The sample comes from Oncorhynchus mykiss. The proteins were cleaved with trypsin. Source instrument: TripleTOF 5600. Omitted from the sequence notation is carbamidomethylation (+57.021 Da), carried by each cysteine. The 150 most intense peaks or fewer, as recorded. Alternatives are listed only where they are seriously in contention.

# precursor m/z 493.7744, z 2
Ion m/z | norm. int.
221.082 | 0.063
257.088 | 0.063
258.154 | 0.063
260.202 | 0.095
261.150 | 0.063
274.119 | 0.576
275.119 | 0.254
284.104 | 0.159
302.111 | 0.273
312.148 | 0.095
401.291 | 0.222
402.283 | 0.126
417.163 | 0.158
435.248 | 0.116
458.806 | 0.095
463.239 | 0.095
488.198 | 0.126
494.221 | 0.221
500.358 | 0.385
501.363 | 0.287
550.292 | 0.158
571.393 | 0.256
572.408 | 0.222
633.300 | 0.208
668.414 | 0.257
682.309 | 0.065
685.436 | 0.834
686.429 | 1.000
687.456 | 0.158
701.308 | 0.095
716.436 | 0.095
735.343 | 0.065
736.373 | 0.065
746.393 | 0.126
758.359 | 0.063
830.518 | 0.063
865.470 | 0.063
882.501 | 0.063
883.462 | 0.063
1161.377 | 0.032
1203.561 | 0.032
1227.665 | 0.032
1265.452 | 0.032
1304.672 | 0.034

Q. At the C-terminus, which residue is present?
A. Residue: arginine (R).

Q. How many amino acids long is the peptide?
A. The peptide is 8 residues long.

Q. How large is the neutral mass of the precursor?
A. The value is 985.534 Da, the product of (m/z − 1.00728) and 2.

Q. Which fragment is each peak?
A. y3 +LLR at 401.291, y4 +V at 500.358, y5 +A at 571.393, y6 +N at 685.436, b2 +DW at 302.111, y6-NH3 at 668.414, b2-H2O at 284.104, b6-NH3 at 682.309, a2 at 274.119, a2 isotope at 275.119

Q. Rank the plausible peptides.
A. DWNAVLLR, probability 98%

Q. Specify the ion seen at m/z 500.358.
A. m/z: 500.358 | Ion: y4 | Description: the last 4 residues (VLLR), charge 1+

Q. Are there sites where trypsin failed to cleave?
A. Zero.